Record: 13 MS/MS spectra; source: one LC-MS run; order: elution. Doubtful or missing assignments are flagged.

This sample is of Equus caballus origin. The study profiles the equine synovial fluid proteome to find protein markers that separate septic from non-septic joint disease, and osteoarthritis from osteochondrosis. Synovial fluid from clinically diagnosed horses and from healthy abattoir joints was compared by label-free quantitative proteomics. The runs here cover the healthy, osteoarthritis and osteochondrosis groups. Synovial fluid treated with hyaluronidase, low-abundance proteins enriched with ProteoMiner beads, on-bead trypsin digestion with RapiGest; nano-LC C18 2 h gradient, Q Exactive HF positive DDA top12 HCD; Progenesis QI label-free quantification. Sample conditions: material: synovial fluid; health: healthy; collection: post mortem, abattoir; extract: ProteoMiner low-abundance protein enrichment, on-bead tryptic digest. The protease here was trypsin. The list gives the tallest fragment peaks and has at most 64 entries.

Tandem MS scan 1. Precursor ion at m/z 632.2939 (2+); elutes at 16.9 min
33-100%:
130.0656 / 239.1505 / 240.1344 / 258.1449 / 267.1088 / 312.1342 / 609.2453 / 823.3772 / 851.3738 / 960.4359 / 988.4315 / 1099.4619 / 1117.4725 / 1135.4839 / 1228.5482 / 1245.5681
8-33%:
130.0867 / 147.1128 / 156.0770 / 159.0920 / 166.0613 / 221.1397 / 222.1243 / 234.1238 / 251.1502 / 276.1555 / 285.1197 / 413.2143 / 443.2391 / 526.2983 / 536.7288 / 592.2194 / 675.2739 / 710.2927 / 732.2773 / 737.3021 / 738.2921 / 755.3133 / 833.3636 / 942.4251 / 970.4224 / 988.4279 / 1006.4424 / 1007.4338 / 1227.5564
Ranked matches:
1) QKWQELHEK with a calcium ion in place of two protons (+37.947 Da) (unlocalised)	high
Fragment matches: 130.0867 -> y1-NH3+ | 147.1128 -> y1+ | 159.0920 -> immonium W | 239.1505 -> b2-H2O+ | 240.1344 -> b2-NH3+ | 251.1502 -> int(LH) | 258.1449 -> y2-H2O+ | 267.1088 -> int(HE) | 276.1555 -> y2+ | 413.2143 -> y3+ | 443.2391 -> b3+ | 526.2983 -> y4+ | 675.2739 -> y5-H2O+ | 710.2927 -> a5+ | 738.2921 -> b5+ | 823.3772 -> a6+ | 833.3636 -> b6-H2O+ | 851.3738 -> b6+ | 960.4359 -> a7+ | 970.4224 -> b7-H2O+ | 988.4315 -> b7+ | 1007.4338 -> y7+ | 1099.4619 -> b8-H2O+ | 1117.4725 -> b8+

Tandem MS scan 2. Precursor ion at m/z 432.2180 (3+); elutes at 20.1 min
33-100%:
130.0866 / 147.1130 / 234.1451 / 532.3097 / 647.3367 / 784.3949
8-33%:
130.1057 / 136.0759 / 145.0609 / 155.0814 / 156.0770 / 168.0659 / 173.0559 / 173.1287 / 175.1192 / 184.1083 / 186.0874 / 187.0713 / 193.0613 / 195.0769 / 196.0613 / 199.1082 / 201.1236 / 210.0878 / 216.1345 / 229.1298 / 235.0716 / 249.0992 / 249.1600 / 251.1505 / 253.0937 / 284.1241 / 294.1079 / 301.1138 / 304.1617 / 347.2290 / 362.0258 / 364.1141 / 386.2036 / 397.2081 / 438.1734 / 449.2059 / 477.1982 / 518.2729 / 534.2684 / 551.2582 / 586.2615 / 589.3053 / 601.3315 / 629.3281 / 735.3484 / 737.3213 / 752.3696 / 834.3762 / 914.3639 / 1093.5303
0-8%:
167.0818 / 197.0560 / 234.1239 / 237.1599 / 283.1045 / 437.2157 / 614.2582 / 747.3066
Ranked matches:
1) NPGELHN[Deamidated]GQISK	very high
Modifications: deamidation on N7; Formula: C54H87N17O20; Cleavages seen: 6 of 11; Stretches of unproven order: N1-L5, G8-Q9
Fragment matches: 130.0866 -> y1-NH3+ | 145.0609 -> int(N[Deamidated]G-CO) | 147.1130 -> y1+ | 155.0814 -> int(PG) | 173.0559 -> int(N[Deamidated]G) | 173.1287 -> int(IS-CO) | 184.1083 -> a2+ | 186.0874 -> int(GQ) | 187.0713 -> int(GE) | 195.0769 -> b2-NH3+ | 201.1236 -> int(IS) | 216.1345 -> y2-H2O+ | 234.1451 -> y2+ | 251.1505 -> int(LH) | 253.0937 -> int(HN[Deamidated]) | 284.1241 -> int(PGE) | 301.1138 -> int(N[Deamidated]GQ) | 347.2290 -> y3+ | 386.2036 -> int(GQIS) | 397.2081 -> int(PGEL) | 437.2157 -> int(GELH) | 438.1734 -> int(HN[Deamidated]GQ) | 532.3097 -> y5+ | 534.2684 -> int(PGELH) | 629.3281 -> y6-H2O+ | 647.3367 -> y6+ | 784.3949 -> y7+

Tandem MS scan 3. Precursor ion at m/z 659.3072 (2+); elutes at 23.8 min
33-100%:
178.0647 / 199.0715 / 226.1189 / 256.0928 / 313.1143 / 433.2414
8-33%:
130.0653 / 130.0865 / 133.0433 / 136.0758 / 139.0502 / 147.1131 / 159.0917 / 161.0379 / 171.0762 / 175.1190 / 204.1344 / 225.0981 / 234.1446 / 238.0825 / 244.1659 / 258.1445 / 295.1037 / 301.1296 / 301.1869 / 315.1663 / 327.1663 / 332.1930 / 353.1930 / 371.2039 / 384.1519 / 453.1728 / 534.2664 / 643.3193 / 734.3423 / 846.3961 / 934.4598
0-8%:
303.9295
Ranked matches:
1) [Delta:H(2)C(2)]-DGGGASLAEYHSK	high
Modifications: an acetaldehyde adduct on the N-terminus; Cleavages seen: 9 of 12; Stretches of unproven order: D1-G2, S6-L7, A8-E9
Fragment matches: 130.0865 -> y1-NH3+ | 136.0758 -> immonium Y | 147.1131 -> y1+ | 171.0762 -> a2+ | 199.0715 -> b2+ | 225.0981 -> int(HS) | 234.1446 -> y2+ | 238.0825 -> b3-H2O+ | 256.0928 -> b3+ | 295.1037 -> b4-H2O+ | 301.1296 -> int(YH) | 313.1143 -> b4+ | 353.1930 -> y3-H2O+ | 371.2039 -> y3+ | 384.1519 -> b5+ | 453.1728 -> b6-H2O+ | 534.2664 -> y4+ | 734.3423 -> y6+ | 934.4598 -> y8+

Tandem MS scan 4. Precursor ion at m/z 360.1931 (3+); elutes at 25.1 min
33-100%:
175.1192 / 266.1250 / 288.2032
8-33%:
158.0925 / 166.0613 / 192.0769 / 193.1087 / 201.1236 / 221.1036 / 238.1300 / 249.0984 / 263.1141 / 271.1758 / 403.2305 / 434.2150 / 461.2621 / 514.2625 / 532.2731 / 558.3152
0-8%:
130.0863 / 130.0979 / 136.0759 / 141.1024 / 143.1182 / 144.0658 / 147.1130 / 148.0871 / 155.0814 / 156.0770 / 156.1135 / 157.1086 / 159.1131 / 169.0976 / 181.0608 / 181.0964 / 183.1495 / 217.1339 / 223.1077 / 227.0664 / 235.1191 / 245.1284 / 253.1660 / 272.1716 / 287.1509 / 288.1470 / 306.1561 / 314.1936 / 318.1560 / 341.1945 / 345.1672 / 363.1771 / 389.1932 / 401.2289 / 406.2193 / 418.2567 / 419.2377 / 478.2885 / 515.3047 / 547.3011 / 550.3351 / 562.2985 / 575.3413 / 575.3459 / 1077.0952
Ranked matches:
1) [Carbamidomethyl]-AHPALEDLR	low
2) AH[Carbamidomethyl]PALEDLR	very low
The fragments leave the site open.
Fragment matches for the leading candidate: 141.1024 -> int(PA-CO) | 157.1086 -> y1-H2O+ | 158.0925 -> y1-NH3+ | 169.0976 -> int(PA) | 175.1192 -> y1+ | 235.1191 -> int(HP) | 238.1300 -> a2+ | 266.1250 -> b2+ | 271.1758 -> y2-NH3+ | 288.2032 -> y2+ | 306.1561 -> int(HPA) | 345.1672 -> b3-H2O+ | 363.1771 -> b3+ | 403.2305 -> y3+ | 406.2193 -> a4+ | 419.2377 -> int(HPAL) | 434.2150 -> b4+ | 514.2625 -> y4-H2O+ | 532.2731 -> y4+ | 547.3011 -> b5+

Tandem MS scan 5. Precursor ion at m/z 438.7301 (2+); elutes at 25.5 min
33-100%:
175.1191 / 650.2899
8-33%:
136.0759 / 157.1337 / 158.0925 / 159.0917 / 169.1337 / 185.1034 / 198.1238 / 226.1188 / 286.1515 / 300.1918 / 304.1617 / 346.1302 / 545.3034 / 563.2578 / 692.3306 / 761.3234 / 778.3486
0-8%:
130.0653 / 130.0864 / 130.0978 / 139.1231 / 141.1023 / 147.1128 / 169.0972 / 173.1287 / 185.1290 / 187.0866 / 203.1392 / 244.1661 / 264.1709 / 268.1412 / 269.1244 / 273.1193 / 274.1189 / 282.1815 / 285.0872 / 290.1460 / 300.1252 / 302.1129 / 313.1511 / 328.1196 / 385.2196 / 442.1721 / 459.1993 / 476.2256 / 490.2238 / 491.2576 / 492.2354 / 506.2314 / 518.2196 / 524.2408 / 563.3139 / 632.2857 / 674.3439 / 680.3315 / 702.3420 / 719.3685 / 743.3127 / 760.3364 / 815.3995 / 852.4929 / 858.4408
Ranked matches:
1) ALPAPVER with an aluminium ion in place of three protons (+23.958 Da); the site is not settled	high
Fragment matches: 157.1337 -> a2+ | 158.0925 -> y1-NH3+ | 175.1191 -> y1+ | 185.1290 -> b2+ | 264.1709 -> b3-H2O+ | 282.1815 -> b3+ | 328.1196 -> y2+ | 506.2314 -> y4-H2O+ | 518.2196 -> int(PAPVE[Cation:Al]) | 524.2408 -> y4+ | 674.3439 -> a7+ | 692.3306 -> y6+ | 702.3420 -> b7+

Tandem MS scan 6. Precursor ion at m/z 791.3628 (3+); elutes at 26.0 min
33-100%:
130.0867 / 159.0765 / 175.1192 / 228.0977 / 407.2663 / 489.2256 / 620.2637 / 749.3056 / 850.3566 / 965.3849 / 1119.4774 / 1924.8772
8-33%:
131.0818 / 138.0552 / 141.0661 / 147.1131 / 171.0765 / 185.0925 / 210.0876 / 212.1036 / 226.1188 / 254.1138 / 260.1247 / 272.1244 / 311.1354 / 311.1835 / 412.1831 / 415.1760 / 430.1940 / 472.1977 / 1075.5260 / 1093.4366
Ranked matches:
1) GTSTTPGRPNPGGVQDTEMGPC[Carbamidomethyl]R	high
Modifications: carbamidomethylation on C22; Formula: C94H154N32O36S2; Cleavages seen: 9 of 22; Stretches of unproven order: G1-T2, S3-T5, P6-V14, G20-C22
Fragment matches: 131.0818 -> a2+ | 141.0661 -> b2-H2O+ | 159.0765 -> b2+ | 175.1192 -> y1+ | 212.1036 -> int(PN) | 228.0977 -> b3-H2O+ | 311.1835 -> int(PGR) | 415.1760 -> y3-NH3+ | 430.1940 -> b5-H2O+ | 472.1977 -> y4-NH3+ | 489.2256 -> y4+ | 620.2637 -> y5+ | 749.3056 -> y6+ | 850.3566 -> y7+ | 965.3849 -> y8+ | 1093.4366 -> y9+ | 1924.8772 -> y18+

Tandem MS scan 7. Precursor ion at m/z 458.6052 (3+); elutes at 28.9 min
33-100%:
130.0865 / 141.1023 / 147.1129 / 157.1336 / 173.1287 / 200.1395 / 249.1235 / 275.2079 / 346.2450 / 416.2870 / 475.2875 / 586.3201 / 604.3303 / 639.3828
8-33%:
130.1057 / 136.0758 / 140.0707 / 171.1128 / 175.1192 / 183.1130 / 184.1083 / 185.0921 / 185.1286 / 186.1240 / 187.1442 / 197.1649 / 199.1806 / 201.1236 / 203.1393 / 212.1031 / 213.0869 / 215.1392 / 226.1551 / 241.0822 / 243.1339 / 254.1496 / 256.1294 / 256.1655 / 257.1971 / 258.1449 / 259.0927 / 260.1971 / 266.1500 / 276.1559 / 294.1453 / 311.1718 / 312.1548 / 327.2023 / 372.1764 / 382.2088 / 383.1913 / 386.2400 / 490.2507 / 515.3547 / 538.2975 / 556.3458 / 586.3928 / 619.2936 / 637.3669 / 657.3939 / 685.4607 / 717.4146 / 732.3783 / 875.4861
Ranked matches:
1) [Carbamidomethyl]-KSLLGTLEEAKK	moderate
2) K[Carbamidomethyl]SLLGTLEEAKK	very low
The fragments leave the site open.
Fragment matches for the leading candidate: 130.0865 -> y1-NH3+ | 147.1129 -> y1+ | 186.1240 -> b1+ | 256.1294 -> b2-NH3+ | 257.1971 -> y2-H2O+ | 275.2079 -> y2+ | 346.2450 -> y3+ | 372.1764 -> int(LEE) | 386.2400 -> b3+ | 475.2875 -> y4+ | 556.3458 -> b5+ | 586.3201 -> y5-H2O+ | 604.3303 -> y5+ | 639.3828 -> b6-H2O+ | 657.3939 -> b6+ | 717.4146 -> y6+ | 875.4861 -> y8+

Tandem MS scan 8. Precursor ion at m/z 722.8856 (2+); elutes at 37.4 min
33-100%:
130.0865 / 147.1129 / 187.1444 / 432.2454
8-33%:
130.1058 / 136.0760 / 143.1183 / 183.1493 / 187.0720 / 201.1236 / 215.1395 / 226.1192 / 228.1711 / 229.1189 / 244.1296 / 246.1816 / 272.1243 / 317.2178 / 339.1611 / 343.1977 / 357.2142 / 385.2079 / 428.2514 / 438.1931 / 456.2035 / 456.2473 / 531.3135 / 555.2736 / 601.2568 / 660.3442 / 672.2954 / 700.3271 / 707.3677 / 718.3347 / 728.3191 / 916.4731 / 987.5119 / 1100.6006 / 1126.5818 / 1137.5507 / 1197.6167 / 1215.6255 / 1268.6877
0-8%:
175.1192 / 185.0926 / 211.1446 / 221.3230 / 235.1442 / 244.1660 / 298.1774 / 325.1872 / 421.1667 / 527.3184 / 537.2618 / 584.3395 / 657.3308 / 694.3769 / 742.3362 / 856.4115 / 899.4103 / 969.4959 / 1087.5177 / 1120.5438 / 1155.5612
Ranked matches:
1) VKDLATVYVDAVK with an aluminium ion in place of three protons (+23.958 Da) (unlocalised)	high
Fragment matches: 130.0865 -> y1-NH3+ | 136.0760 -> immonium Y | 147.1129 -> y1+ | 201.1236 -> int(TV) | 211.1446 -> b2-NH3+ | 228.1711 -> b2+ | 229.1189 -> int(DL) | 244.1296 -> int(KD) | 246.1816 -> y2+ | 317.2178 -> y3+ | 325.1872 -> b3-H2O+ | 343.1977 -> b3+ | 357.2142 -> int(KDL) | 428.2514 -> int(KDLA) | 438.1931 -> y4-H2O+ | 456.2035 -> y4+ | 527.3184 -> b5+ | 537.2618 -> y5-H2O+ | 555.2736 -> y5+ | 700.3271 -> y6-H2O+ | 718.3347 -> y6+

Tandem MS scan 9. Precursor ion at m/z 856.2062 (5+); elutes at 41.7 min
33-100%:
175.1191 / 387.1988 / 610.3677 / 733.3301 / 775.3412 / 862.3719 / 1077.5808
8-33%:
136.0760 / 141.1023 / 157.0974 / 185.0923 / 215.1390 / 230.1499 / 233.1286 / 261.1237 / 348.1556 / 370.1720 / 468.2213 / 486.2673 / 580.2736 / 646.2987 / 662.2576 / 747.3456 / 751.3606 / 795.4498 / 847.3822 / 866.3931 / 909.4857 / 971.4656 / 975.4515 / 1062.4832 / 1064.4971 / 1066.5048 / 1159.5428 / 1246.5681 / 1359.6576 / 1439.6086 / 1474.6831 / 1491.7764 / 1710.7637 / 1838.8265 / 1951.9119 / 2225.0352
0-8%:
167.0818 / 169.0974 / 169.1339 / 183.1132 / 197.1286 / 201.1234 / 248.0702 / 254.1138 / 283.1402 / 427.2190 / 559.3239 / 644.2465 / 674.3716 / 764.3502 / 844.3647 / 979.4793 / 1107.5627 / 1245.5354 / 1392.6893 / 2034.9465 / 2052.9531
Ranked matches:
1) REEC[Carbamidomethyl]SIPVC[Carbamidomethyl]GGHGVTAQLTPYSSSTKN[Deamidated]LSPSLESC[Carbamidomethyl]VPDR	high
Modifications: carbamidomethylation on C4, carbamidomethylation on C9, deamidation on N27 and carbamidomethylation on C35; Formula: C177H286N52O65S3; Cleavages seen: 22 of 38; Stretches of unproven order: R1-S5, P7-V8, C9-G11, H12-G13, V14-A16, Y21-K26, P37-D38
Fragment matches: 136.0760 -> immonium Y | 157.0974 -> int(GV) | 167.0818 -> int(SP-H2O) | 169.1339 -> int(PV-CO) | 175.1191 -> y1+ | 183.1132 -> int(SI-H2O) | 185.0923 -> int(SP) | 197.1286 -> int(PV) | 201.1234 -> int(SI) | 215.1390 -> int(LT) | 230.1499 -> int(TK) | 233.1286 -> int(PY-CO) | 248.0702 -> int(C[Carbamidomethyl]S) | 261.1237 -> int(PY) | 348.1556 -> int(PYS) | 370.1720 -> y3-NH3+ | 387.1988 -> y3+ | 427.2190 -> int(PSLE) | 486.2673 -> y4+ | 580.2736 -> y10++ | 644.2465 -> b5-H2O+ | 646.2987 -> y5+ | 662.2576 -> b5+ | 733.3301 -> y6+ | 747.3456 -> a6+ | 775.3412 -> b6+ | 844.3647 -> y7-H2O+ | 847.3822 -> b16-NH3++ | 862.3719 -> y7+ | 971.4656 -> b8+ | 975.4515 -> y8+ | 1062.4832 -> y9+ | 1064.4971 -> y19++ | 1066.5048 -> b20-H2O++ | 1159.5428 -> y10+ | 1245.5354 -> b11+ | 1246.5681 -> y11+ | 1359.6576 -> y12+ | 1439.6086 -> b13+ | 1474.6831 -> y13+ | 1710.7637 -> b16+ | 1838.8265 -> b17+ | 1951.9119 -> b18+ | 2034.9465 -> b19-H2O+ | 2052.9531 -> b19+ | 2225.0352 -> y20+

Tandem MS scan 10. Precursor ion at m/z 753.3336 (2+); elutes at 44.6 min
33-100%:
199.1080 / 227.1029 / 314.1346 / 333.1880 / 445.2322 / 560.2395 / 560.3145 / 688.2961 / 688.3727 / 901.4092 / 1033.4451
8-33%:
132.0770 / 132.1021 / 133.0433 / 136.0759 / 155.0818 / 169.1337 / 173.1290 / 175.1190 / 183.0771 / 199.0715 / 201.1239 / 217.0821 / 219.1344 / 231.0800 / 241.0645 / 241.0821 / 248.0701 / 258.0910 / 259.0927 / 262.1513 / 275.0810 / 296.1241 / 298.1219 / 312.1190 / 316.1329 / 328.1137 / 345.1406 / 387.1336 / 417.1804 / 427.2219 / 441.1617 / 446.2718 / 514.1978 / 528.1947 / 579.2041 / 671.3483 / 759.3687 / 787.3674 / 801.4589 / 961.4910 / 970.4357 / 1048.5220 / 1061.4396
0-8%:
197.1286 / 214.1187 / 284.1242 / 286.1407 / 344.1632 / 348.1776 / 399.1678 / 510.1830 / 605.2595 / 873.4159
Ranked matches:
1) M[Oxidation]TITD[Dehydrated]QVNC[Carbamidomethyl]PESL	low
2) M[Oxidation]T[Dehydrated]ITDQVNC[Carbamidomethyl]PESL	very low
3) M[Oxidation]TIT[Dehydrated]DQVNC[Carbamidomethyl]PESL	very low
The fragments leave the site open.
Fragment matches for the leading candidate: 132.1021 -> y1+ | 133.0433 -> immonium C(cam) | 201.1239 -> y2-H2O+ | 219.1344 -> y2+ | 231.0800 -> b2-H2O+ | 296.1241 -> int(PES-H2O) | 314.1346 -> int(PES) | 344.1632 -> b3-H2O+ | 348.1776 -> y3+ | 387.1336 -> int(C[Carbamidomethyl]PE) | 427.2219 -> y4-H2O+ | 445.2322 -> y4+ | 560.2395 -> b5+ | 605.2595 -> y5+ | 688.2961 -> b6+ | 759.3687 -> a7+ | 787.3674 -> b7+ | 873.4159 -> a8+ | 901.4092 -> b8+ | 1033.4451 -> a9+ | 1061.4396 -> b9+

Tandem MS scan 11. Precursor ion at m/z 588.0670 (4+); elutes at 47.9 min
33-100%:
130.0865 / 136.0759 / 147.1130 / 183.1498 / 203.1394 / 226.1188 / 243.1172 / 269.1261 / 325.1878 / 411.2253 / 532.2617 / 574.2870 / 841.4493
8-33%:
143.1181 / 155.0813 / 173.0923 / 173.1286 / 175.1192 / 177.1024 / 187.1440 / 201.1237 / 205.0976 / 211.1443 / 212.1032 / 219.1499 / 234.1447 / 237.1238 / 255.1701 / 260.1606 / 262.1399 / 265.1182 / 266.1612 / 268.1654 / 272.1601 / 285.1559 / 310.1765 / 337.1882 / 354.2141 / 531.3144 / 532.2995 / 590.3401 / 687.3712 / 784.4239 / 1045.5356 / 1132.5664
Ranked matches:
1) HKPQVPNGIFVSGFGPLYTYK	very high
Modifications: none; Formula: C113H165N27O28; Cleavages seen: 11 of 20; Stretches of unproven order: H1-K2, P3-V5, P6-V11, G13-F14
Fragment matches: 130.0865 -> y1-NH3+ | 136.0759 -> immonium Y | 147.1130 -> y1+ | 266.1612 -> b2+ | 268.1654 -> int(GPL) | 269.1261 -> int(PNG) | 285.1559 -> int(NGI) | 310.1765 -> y2+ | 325.1878 -> int(PQV) | 354.2141 -> int(KPQ) | 411.2253 -> y3+ | 574.2870 -> y4+ | 590.3401 -> b5+ | 687.3712 -> y5+ | 784.4239 -> y6+ | 841.4493 -> y7+ | 1045.5356 -> y9+ | 1132.5664 -> y10+

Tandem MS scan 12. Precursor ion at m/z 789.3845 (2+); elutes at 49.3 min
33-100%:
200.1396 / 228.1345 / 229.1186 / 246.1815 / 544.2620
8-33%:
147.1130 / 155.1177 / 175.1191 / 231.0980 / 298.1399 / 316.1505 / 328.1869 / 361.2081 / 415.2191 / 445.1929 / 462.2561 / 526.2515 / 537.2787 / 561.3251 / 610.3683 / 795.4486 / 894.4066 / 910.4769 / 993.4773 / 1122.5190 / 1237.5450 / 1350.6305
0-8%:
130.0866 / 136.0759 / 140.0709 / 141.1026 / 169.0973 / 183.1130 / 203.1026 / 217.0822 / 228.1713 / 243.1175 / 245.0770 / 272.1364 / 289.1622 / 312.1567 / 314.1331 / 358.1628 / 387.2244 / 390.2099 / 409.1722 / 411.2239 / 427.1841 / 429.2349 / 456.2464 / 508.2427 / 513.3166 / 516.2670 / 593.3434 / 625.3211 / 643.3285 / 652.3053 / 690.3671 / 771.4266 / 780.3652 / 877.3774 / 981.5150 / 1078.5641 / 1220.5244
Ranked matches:
1) [Carbamidomethyl]-GLIDEVNQDFTNR	moderate
Fragment matches: 175.1191 -> y1+ | 200.1396 -> a2+ | 228.1345 -> b2+ | 272.1364 -> y2-NH3+ | 289.1622 -> y2+ | 358.1628 -> int(IDE) | 390.2099 -> y3+ | 456.2464 -> b4+ | 537.2787 -> y4+ | 652.3053 -> y5+ | 780.3652 -> y6+ | 877.3774 -> y7-NH3+ | 894.4066 -> y7+ | 993.4773 -> y8+ | 1122.5190 -> y9+ | 1220.5244 -> y10-NH3+ | 1237.5450 -> y10+ | 1350.6305 -> y11+

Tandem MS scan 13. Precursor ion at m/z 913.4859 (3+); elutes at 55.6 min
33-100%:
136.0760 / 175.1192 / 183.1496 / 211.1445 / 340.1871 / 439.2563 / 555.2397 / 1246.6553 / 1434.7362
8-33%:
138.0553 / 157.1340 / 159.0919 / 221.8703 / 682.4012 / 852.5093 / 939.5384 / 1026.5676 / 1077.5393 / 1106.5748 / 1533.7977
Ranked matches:
1) PLEVPLNDDLVVSTGYSSGLATVHVR	high
Modifications: none; Formula: C121H196N32O40; Cleavages seen: 12 of 25; Stretches of unproven order: P1-L2, P5-L10, S13-T14, G15-Y16, G19-L20, A21-V25
Fragment matches: 136.0760 -> immonium Y | 175.1192 -> y1+ | 183.1496 -> a2+ | 211.1445 -> b2+ | 340.1871 -> b3+ | 439.2563 -> b4+ | 555.2397 -> int(PLNDD) | 682.4012 -> y6+ | 852.5093 -> y8+ | 939.5384 -> y9+ | 1026.5676 -> y10+ | 1106.5748 -> b10+ | 1246.6553 -> y12+ | 1434.7362 -> y14+ | 1533.7977 -> y15+